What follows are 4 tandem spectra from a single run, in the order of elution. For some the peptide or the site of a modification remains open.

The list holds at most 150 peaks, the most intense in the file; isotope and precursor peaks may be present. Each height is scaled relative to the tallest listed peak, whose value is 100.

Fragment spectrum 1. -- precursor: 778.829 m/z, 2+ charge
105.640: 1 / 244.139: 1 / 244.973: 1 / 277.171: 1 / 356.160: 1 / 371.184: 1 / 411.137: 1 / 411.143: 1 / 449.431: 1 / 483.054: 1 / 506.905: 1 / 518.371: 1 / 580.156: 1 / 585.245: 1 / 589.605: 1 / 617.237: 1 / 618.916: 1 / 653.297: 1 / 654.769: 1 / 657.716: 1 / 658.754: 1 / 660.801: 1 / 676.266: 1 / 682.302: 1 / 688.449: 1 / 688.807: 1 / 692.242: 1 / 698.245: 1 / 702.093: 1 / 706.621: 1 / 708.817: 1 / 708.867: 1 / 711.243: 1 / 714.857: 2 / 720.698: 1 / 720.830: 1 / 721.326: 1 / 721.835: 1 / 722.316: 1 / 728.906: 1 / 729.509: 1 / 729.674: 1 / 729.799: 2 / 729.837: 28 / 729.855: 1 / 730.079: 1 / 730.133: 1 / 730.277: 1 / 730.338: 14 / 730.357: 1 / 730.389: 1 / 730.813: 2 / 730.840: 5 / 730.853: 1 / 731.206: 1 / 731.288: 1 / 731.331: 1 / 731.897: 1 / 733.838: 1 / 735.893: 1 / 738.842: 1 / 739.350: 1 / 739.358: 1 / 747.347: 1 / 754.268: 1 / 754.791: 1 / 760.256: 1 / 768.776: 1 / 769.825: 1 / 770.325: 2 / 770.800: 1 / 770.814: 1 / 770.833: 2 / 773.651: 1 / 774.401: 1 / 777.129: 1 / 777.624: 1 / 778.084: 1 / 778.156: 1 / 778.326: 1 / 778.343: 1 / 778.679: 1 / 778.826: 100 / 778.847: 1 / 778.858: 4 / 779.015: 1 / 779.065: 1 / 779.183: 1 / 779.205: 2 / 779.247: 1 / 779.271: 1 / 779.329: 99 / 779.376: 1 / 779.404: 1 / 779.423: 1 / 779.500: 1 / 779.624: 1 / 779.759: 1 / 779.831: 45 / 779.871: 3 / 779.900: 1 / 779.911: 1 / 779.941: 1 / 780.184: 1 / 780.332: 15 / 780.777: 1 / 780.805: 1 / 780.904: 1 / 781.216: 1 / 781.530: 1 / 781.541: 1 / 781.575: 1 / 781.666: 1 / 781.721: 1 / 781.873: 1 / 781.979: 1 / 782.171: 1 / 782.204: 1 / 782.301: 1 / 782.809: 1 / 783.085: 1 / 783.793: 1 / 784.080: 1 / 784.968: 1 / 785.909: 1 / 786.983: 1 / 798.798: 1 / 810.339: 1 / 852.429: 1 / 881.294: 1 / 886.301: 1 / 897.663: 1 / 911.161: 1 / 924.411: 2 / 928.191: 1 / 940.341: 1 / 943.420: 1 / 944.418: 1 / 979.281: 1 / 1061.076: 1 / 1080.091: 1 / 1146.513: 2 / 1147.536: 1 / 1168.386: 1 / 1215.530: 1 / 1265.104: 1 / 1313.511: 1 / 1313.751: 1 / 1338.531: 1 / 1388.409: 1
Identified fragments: b2 at 244.139, b3 at 411.137, b6 at 711.243, precursor-H3PO4^2+ at 729.837, precursor-H2O^2+ at 769.825, precursor-H2O^2+ 13C at 770.325, precursor-H2O^2+ 13C2 at 770.833, precursor^2+ at 778.826, y8-NH3 at 943.420, y10 at 1146.513, y11-H3PO4 at 1215.530, y11 at 1313.511
Leading candidate: RSS[Phospho]GENVENNSQR (prob. 85%)
Molecular formula: C55H94N23O28P
Bonds covered: 3 of 12
Protein: E3 ubiquitin-protein ligase RLIM (RLIM, Q9NVW2)
Position in protein: 162-174

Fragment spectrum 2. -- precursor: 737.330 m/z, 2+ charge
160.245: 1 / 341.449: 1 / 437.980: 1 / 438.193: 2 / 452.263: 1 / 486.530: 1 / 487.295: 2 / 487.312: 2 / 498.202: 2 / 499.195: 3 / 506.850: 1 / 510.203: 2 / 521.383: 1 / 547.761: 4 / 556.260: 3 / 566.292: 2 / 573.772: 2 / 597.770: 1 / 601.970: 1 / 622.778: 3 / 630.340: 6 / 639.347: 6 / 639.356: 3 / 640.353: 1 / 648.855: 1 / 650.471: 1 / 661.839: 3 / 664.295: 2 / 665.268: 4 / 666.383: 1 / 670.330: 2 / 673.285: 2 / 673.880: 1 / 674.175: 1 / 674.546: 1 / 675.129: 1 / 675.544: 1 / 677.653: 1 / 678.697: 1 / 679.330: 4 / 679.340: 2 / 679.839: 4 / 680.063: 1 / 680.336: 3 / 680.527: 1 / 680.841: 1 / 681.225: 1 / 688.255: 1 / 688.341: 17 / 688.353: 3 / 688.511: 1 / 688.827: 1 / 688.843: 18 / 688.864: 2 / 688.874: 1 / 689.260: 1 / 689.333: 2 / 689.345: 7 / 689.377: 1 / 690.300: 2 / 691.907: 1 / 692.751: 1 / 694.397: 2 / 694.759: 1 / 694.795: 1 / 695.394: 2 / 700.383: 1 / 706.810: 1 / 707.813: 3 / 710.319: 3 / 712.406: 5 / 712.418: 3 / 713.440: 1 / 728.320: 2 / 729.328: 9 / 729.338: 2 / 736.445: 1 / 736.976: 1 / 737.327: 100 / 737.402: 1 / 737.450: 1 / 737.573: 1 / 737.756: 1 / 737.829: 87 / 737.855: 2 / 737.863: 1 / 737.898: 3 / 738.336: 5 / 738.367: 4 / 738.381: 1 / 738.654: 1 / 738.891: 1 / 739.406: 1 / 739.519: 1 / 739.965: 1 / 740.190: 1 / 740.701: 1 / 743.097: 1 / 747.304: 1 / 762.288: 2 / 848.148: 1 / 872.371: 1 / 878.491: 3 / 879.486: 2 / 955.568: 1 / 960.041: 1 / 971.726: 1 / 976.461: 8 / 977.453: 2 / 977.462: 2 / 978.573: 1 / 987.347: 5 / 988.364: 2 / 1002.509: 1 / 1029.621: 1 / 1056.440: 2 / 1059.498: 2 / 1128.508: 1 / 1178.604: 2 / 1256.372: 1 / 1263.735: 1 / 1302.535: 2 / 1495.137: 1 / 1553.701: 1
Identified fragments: y4 at 487.295, b4 at 498.202, y10-H3PO4^2+ at 573.772, y11^2+ at 673.285, precursor-H3PO4^2+ at 688.341, y6-H2O at 694.397, y6-H2O 13C at 695.394, y6 at 712.406, precursor-H2O^2+ at 728.320, precursor^2+ at 737.327, y8-H3PO4 at 878.491, y8 at 976.461, y8 13C at 977.462, b8 at 987.347, y9-H3PO4 at 1059.498
Leading candidate: KTST[Phospho]PS[Phospho]PQPSKR (prob. 85%)
Molecular formula: C55H98N18O25P2
Bonds covered: 4 of 11
Protein: Structural maintenance of chromosomes protein 5 (SMC5, Q8IY18)
Position in protein: 7-18

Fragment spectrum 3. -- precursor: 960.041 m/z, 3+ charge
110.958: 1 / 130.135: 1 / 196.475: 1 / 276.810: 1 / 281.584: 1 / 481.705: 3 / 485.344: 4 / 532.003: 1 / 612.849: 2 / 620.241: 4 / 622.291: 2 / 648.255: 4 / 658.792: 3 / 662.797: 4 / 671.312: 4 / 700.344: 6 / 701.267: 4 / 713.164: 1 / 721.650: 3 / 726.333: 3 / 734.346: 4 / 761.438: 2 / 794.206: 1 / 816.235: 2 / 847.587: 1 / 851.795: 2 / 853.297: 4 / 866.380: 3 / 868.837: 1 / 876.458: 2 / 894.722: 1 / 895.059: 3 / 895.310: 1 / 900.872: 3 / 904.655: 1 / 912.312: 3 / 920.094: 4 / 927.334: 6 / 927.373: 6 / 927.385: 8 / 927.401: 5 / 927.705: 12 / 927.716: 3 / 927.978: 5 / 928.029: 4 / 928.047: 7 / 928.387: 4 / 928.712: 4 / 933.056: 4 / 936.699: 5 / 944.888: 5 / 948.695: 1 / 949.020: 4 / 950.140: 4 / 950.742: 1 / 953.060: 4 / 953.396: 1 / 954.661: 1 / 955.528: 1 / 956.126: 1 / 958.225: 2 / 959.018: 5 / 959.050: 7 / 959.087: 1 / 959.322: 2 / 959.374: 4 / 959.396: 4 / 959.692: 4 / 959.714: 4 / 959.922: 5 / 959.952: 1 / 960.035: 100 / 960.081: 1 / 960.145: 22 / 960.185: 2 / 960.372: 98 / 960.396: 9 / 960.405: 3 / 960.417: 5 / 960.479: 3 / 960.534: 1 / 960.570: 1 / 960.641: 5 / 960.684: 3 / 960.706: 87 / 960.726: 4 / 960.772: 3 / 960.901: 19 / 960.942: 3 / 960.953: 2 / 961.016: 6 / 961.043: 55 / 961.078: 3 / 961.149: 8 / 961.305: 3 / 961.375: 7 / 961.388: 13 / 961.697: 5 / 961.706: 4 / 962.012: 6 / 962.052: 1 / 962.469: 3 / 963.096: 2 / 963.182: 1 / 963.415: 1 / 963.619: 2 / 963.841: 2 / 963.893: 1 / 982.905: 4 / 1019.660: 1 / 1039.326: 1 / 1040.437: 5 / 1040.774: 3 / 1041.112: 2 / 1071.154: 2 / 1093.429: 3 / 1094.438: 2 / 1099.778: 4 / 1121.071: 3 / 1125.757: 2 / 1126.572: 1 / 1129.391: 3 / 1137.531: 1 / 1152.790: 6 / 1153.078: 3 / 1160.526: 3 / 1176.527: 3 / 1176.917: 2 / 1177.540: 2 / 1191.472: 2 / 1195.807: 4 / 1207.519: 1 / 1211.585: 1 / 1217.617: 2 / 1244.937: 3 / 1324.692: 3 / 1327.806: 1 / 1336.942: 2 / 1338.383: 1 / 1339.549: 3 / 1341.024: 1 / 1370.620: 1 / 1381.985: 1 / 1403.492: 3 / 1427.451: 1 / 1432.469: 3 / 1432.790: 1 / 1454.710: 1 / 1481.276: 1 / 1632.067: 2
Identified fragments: b8-H2O^2+ at 481.705, b5 at 622.291, b12^2+ at 726.333, y14^2+ at 851.795, y16-H3PO4^2+ at 900.872, precursor-H3PO4^3+ at 927.373, precursor-H3PO4^3+ 13C at 927.705, precursor^3+ at 960.035, b10 at 1176.527, b10 13C at 1177.540, b21-H3PO4^2+ at 1191.472, y12 at 1427.451
Leading candidate: HQEVQDQDPVFQGSDS[Phospho]SGYQS[Phospho]DHK (prob. 20%); HQEVQDQDPVFQGSDSS[Phospho]GYQS[Phospho]DHK (prob. 20%); HQEVQDQDPVFQGSDSSGY[Phospho]QS[Phospho]DHK (prob. 10%); HQEVQDQDPVFQGSDS[Phospho]S[Phospho]GYQSDHK (prob. 10%)
Positional isomers that this scan does not fully resolve.

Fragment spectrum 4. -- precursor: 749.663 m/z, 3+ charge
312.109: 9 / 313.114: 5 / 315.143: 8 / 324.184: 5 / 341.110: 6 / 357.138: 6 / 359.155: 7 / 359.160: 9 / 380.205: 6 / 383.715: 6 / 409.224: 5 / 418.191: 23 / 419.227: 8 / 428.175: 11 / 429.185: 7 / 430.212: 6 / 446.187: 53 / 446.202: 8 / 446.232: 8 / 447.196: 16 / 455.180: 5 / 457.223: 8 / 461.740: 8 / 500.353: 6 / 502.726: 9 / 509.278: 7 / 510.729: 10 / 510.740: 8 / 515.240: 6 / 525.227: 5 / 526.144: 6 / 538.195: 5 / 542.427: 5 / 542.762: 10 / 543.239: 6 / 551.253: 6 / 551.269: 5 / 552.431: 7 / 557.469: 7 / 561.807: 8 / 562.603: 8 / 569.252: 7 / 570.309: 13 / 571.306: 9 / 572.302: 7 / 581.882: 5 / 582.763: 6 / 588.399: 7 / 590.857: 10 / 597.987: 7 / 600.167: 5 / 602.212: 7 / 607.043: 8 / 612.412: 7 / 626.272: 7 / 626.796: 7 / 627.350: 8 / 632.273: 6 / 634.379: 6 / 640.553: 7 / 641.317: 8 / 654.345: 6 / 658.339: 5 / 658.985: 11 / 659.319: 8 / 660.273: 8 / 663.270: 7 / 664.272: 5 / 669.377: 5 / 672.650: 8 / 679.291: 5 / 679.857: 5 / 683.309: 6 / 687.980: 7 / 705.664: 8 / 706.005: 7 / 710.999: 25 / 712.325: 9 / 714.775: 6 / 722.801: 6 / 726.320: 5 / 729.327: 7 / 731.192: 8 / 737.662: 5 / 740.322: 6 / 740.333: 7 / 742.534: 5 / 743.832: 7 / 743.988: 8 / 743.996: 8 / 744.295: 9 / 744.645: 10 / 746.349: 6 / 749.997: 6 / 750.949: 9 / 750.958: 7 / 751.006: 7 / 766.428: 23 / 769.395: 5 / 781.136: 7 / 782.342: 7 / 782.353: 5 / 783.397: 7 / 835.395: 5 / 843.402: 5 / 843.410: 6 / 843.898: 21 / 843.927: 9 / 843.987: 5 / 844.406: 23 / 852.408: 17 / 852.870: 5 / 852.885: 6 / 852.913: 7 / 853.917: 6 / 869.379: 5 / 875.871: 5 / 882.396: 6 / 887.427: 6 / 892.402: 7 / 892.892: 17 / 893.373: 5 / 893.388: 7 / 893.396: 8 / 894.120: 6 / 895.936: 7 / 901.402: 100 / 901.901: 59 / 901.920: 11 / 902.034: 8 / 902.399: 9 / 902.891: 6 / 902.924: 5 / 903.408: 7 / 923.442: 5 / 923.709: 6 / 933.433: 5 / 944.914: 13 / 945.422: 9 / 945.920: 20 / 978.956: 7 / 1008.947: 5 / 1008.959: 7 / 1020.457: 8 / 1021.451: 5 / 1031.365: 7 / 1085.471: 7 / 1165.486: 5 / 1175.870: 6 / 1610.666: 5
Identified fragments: b4 at 359.155, y6^2+ at 383.715, a5 at 418.191, b5-H2O at 428.175, b5 at 446.187, y8-H3PO4^2+ at 461.740, y8^2+ at 510.729, b6-H2O at 525.227, b6 at 543.239, y4 at 570.309, y10^2+ at 582.763, y11^2+ at 626.272, y5 at 669.377, y12^2+ at 683.309, y13^2+ at 740.322, precursor-NH3^3+ at 743.988, y6 at 766.428, y16-H3PO4^2+ at 852.408, y15^2+ at 852.885, y16-H3PO4^2+ 13C at 852.913, b9 at 882.396, y16-H2O^2+ at 892.402, y16-NH3^2+ at 892.892, y16-NH3^2+ 13C at 893.388, y16-NH3^2+ 13C at 893.396, y17-H3PO4^2+ at 895.936, y16^2+ at 901.402, y16^2+ 13C at 901.901, y16^2+ 13C2 at 902.399, y7 at 933.433, y17^2+ at 944.914, y17^2+ 13C at 945.422, y8 at 1020.457
Leading candidate: GTEASPPQNNSGSSS[Phospho]PVFTFR (prob. 85%); GTEASPPQNNSGSS[Phospho]SPVFTFR (prob. 10%)
Positional isomers that this scan does not fully resolve.
Molecular formula: C92H140N27O37P
Bonds covered: 12 of 20
Protein: Calmodulin-regulated spectrin-associated protein 3 (CAMSAP3, Q9P1Y5)
Position in protein: 337-357

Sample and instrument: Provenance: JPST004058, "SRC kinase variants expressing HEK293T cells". The biological material was derived from Homo sapiens. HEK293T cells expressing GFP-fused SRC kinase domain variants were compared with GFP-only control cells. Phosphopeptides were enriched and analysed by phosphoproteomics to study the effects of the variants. Proteins were proteolysed with trypsin.